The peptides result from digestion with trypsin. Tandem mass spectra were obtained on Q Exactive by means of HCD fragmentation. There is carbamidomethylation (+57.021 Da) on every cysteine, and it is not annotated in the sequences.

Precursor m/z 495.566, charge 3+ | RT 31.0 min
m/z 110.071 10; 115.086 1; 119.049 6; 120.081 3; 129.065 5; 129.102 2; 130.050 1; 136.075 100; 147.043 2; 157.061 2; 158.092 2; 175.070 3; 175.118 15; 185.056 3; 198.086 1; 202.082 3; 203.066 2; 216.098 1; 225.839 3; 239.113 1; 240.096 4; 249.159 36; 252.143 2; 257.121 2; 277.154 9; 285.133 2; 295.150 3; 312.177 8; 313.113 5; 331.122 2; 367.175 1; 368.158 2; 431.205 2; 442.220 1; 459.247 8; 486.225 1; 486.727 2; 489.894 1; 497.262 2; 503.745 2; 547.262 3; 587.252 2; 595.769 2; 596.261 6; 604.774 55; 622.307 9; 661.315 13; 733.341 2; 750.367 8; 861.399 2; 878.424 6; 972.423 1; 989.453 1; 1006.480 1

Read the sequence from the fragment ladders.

For precursor m/z 495.566 and charge 3+: neutral mass 1483.676 Da.

y series, C-terminal end first, starting from the mass of water plus a proton (19.018):
y1 175.118: +156.100 = R
y2 312.177: +137.059 = H
y3 459.247: +147.070 = F
y4 622.307: +163.060 = Y
y5 750.367: +128.060 = Q
y6 878.424: +128.057 = Q
y7 1006.480: +128.056 = Q
Final y -> MH+: 478.20 = a gap, left open

These singly charged ions give only part of the sequence: {478.20}QQQYFHR.

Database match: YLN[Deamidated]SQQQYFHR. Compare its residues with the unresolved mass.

478.20 = YLN[Deamidated]S (calculated 478.206)
The peptide's calculated mass is 1483.684 Da.

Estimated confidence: very high
Assigned peaks: [(136.075, "immonium Y"), (604.774, "y9++"), (249.159, "a2+"), (175.118, "y1+"), (661.315, "y10++"), (110.071, "immonium H"), (622.307, "y4+"), (277.154, "b2+"), (459.247, "y3+"), (312.177, "y2+"), (750.367, "y5+"), (878.424, "y6+"), (596.261, "y9-NH3++"), (313.113, "internal N[Deamidated]SQ-H2O"), (547.262, "y8++"), (175.070, "internal N[Deamidated]S-CO"), (120.081, "immonium F"), (185.056, "internal N[Deamidated]S-H2O"), (295.150, "y2-NH3+"), (733.341, "y5-NH3+"), (861.399, "y6-NH3+"), (158.092, "y1-NH3+"), (331.122, "internal N[Deamidated]SQ"), (203.066, "internal N[Deamidated]S"), (285.133, "internal FH"), (503.745, "y7++"), (595.769, "y9-H2O++"), (431.205, "y6-NH3++"), (216.098, "internal SQ"), (442.220, "y3-NH3+"), (367.175, "y5-NH3++"), (1006.480, "y7+"), (198.086, "internal SQ-H2O"), (489.894, "p-NH3+++"), (989.453, "y7-NH3+")]